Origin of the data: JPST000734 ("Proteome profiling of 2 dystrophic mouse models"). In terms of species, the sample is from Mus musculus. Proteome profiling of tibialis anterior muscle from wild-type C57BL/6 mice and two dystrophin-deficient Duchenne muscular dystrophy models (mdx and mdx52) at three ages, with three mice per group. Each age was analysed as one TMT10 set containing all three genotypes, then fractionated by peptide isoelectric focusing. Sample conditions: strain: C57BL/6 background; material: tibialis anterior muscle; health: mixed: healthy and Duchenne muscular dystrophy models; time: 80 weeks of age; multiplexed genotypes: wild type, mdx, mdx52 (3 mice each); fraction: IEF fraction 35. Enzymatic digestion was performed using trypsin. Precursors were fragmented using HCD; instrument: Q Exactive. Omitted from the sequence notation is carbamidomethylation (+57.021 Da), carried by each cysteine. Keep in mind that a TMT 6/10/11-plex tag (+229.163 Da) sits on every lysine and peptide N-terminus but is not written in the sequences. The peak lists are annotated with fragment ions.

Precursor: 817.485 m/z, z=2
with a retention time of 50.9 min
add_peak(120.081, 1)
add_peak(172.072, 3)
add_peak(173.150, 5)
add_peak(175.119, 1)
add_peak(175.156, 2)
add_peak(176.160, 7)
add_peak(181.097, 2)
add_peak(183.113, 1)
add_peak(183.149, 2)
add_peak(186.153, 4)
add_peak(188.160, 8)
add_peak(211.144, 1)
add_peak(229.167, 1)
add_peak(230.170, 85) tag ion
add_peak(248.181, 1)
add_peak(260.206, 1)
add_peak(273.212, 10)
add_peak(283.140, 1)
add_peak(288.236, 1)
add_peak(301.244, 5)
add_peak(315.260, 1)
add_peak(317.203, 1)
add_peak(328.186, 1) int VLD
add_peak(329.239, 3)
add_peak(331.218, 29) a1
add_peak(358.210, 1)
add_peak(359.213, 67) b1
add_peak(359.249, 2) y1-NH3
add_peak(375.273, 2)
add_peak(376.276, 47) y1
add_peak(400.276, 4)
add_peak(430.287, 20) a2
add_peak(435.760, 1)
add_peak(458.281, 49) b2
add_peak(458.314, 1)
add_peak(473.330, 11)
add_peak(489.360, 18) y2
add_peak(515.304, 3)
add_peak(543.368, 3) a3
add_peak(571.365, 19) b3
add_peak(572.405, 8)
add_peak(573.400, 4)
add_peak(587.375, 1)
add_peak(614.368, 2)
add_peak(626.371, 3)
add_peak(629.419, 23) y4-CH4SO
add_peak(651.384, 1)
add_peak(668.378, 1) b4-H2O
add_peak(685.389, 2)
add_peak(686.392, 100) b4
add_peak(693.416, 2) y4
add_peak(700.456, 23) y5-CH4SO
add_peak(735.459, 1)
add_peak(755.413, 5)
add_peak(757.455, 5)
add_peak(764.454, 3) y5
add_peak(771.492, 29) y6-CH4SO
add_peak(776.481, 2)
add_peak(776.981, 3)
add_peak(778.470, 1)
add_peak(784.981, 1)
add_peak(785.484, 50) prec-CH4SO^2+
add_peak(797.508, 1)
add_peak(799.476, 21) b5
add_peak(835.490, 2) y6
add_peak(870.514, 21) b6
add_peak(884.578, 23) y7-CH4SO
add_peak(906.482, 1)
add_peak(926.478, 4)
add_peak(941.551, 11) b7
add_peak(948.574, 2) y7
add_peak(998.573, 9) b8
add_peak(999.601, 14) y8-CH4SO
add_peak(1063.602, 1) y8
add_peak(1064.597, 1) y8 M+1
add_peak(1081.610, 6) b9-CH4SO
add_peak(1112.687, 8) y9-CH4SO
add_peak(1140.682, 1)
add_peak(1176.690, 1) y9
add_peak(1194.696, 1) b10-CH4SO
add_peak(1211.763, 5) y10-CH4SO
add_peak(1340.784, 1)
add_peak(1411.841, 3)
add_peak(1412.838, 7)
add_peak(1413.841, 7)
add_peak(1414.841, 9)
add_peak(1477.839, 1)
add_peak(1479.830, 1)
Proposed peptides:
1. EVLDIAAGM[+15.9949]IK [confident]
Modifications: oxidation on M9 | Elemental formula: C67[13C]8H130N14[15N]2O21S | Calculated monoisotopic mass: 1632.9526 Da | Explained intensity: 81% | Observed mass: 1632.955 Da